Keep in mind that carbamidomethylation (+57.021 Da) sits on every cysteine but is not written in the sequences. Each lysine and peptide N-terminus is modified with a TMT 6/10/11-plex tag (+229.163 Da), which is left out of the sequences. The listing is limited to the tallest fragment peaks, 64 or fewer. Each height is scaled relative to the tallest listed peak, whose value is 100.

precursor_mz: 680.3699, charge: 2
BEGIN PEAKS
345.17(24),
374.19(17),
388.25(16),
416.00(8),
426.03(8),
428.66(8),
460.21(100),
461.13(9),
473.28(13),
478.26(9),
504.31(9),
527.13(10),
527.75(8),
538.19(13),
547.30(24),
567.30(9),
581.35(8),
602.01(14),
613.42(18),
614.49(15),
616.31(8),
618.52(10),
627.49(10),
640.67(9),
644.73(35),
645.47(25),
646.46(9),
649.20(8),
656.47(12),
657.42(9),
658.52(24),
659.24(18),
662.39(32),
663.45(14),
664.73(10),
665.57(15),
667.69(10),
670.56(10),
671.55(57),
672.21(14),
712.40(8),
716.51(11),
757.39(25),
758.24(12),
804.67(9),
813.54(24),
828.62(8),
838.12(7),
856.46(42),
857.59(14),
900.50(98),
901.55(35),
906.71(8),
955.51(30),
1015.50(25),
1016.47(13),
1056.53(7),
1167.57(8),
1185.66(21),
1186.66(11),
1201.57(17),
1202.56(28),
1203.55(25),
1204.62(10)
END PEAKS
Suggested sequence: DDSPLVVTER
Probability correct: 99%
Mods: only the fixed ones | Formula: C55[13C]4H99N14[15N]O21 | Explained intensity: 52% | Bonds covered: 9 of 9 | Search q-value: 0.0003 | Protein: Leucine-rich repeats and immunoglobulin-like domains protein 3 (LRIG3, Q6UXM1) | Position in protein: 733-742 | Observed mass: 1358.725 Da | Residues whose order the peaks leave open: none
Ions assigned: 345.17 [b1], 460.21 [b2], 461.13 [b2 13C], 504.31 [y4], 547.30 [b3], 616.31 [a4], 671.55 [precursor-H2O²⁺], 716.51 [y6], 757.39 [b5], 758.24 [b5 13C], 813.54 [y7], 856.46 [b6], 857.59 [b6 13C], 900.50 [y8], 901.55 [y8 13C], 955.51 [b7], 1015.50 [y9], 1016.47 [y9 13C], 1056.53 [b8], 1167.57 [b9-H2O], 1185.66 [b9], 1186.66 [b9 13C]

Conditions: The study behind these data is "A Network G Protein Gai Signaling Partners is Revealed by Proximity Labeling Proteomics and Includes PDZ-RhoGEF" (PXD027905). The specimen is from Homo sapiens. Cleaved with trypsin. Mass spectrometer: Orbitrap Fusion. Fragmentation method: CID. The fragment scans are low resolution (about ±0.5 m/z).